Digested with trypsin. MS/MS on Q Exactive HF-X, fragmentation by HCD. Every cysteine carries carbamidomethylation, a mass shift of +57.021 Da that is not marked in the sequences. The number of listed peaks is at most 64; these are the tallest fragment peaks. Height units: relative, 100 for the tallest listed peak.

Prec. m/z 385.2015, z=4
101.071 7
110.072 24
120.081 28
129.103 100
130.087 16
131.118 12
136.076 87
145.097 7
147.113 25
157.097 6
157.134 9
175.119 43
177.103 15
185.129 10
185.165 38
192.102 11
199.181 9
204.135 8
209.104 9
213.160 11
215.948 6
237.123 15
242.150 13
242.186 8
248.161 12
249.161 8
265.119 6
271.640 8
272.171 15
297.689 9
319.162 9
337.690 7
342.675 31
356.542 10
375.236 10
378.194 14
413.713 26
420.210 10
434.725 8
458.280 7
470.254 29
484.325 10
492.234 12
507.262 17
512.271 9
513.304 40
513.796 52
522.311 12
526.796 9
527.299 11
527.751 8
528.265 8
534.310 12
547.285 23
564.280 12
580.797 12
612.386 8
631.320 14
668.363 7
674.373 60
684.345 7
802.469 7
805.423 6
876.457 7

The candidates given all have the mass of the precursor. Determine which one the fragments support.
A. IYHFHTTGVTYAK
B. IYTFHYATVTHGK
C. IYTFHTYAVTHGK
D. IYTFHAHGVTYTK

D fits best.

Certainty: almost certain
Labelled peaks: 110.07 -> immonium H, 120.08 -> immonium F, 129.10 -> y1-H2O, 130.09 -> y1-NH3, 136.08 -> immonium Y, 147.11 -> y1, 248.16 -> y2, 249.16 -> a2, 507.26 -> y9²⁺, 512.27 -> y4, 564.28 -> b10²⁺, 580.80 -> y10²⁺, 631.32 -> y11²⁺, 668.36 -> y6, 805.42 -> y7, 876.46 -> y8